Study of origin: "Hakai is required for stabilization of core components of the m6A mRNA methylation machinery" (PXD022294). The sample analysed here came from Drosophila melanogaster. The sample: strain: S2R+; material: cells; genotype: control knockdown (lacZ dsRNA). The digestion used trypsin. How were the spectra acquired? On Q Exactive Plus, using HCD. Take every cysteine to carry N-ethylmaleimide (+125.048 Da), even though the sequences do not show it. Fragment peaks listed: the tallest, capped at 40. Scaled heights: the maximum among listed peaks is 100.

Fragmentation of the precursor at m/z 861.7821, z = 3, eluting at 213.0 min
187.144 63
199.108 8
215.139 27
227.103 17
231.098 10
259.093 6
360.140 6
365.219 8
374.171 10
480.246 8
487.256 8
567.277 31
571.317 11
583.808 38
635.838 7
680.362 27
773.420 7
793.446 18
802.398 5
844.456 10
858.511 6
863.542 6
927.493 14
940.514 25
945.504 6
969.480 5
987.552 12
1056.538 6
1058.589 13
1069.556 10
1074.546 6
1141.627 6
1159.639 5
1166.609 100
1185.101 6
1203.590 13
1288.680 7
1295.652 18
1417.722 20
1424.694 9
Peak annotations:
- 365.22: y3+
- 480.25: y4+
- 567.28: y5+
- 680.36: y6+
- 793.45: y7+
- 940.51: y8+
- 1069.56: y9+
- 1166.61: y10+
- 583.81: y10++
- 1295.65: y11+
- 1424.69: y12+
- 1185.10: y21++
- 215.14: b2+
- 858.51: b8+
- 987.55: b9+
- 1058.59: b10+
- 1159.64: b11+
- 1288.68: b12+
- 1417.72: b13+
- 1141.63: b11-H2O+
- 571.32: b11-H2O++
- 635.84: b12-H2O++
- 187.14: a2+
- 199.11: int. EP-CO
- 227.10: int. EP
- 231.10: int. TE
- 259.09: int. EE
- 360.14: int. TEE
- 374.17: int. PEF
- 487.26: int. PEFL
Possible peptides:
1. TISFKPLAQ[Deamidated]ATEEPEFLISDFAK [very strong, 98%]
Modifications: deamidation on Q9
Chemical formula: C120H183N25O38
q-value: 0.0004
Taxon: Drosophila melanogaster
Measured neutral mass: 2582.324 Da
Order not fixed by the main ion series: T1-I2, S3-A8, F21-K23